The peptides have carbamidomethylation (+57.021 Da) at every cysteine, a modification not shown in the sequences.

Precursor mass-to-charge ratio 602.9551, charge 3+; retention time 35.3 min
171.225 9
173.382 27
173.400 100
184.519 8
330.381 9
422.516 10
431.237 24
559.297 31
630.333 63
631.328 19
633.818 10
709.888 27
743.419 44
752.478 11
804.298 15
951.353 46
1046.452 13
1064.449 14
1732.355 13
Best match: TADEEEEFIIAQANAR
Reliability: 0.90
Molecular formula: C76H119N21O30
Calculated mass: 1805.8432 Da
Intensity explained: 55%
Cleavages seen: 7 of 15
Source protein: DNA-directed RNA polymerase subunit beta (rpoB, A0A0D8FWV3)
Organism: Ferrimicrobium acidiphilum
Termini: one end was not made by the enzyme
Fragment annotation:
- y4, 431.24
- y5, 559.30
- y6, 630.33
- y7, 743.42
- y11++, 631.33
- b7, 804.30
- b8, 951.35
- b9, 1064.45
- b9-H2O, 1046.45

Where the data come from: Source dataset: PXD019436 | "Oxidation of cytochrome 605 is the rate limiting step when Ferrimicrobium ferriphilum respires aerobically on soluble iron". Species: Ferrimicrobium acidiphilum DSM 19497. The digestion used trypsin. The spectra come from Orbitrap Fusion, and fragmentation was by HCD.